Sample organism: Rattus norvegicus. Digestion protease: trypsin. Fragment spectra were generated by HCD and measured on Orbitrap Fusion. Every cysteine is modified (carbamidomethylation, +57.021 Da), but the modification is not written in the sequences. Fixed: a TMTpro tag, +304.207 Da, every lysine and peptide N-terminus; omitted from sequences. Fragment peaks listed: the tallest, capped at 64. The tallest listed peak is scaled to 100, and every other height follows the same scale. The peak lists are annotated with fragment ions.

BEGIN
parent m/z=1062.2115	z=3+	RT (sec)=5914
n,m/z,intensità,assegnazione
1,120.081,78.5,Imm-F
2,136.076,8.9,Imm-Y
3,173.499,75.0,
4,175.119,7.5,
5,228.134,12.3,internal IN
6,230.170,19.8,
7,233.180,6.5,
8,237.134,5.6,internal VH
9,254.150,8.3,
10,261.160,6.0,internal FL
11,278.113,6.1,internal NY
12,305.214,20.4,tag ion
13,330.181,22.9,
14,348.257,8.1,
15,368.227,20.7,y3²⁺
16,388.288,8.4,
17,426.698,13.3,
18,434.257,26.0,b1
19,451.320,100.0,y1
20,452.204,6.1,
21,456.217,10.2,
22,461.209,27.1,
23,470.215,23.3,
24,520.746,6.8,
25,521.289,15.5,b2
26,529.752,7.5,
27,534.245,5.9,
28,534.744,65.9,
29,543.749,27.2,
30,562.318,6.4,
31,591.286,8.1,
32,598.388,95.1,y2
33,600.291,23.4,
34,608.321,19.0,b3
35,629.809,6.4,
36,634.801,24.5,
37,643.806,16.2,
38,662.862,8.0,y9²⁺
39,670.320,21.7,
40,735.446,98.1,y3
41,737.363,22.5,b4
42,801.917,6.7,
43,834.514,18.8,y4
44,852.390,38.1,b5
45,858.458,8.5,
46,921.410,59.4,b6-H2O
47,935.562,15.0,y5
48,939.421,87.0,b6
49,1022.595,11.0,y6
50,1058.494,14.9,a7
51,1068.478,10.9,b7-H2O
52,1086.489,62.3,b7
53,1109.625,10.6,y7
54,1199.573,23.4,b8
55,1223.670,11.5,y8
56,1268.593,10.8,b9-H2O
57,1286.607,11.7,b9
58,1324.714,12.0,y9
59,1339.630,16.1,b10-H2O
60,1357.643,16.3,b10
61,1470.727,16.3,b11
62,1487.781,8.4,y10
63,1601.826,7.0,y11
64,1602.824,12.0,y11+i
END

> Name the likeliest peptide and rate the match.
#1 ESSEDSFLSAIINYTNSSTVHFK, near certain

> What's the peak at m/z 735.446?
For m/z 735.446, the assignment is y3: the last 3 residues (HFK), charge 1+.

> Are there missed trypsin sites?
Missed cleavages: none.

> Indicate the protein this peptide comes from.
Afadin (Afdn, O35889), residues 609 to 631 (other genes whose proteins hold it: 1).

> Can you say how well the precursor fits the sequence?
Calculation gives m/z 1062.2146, hence an error of -3.0 ppm.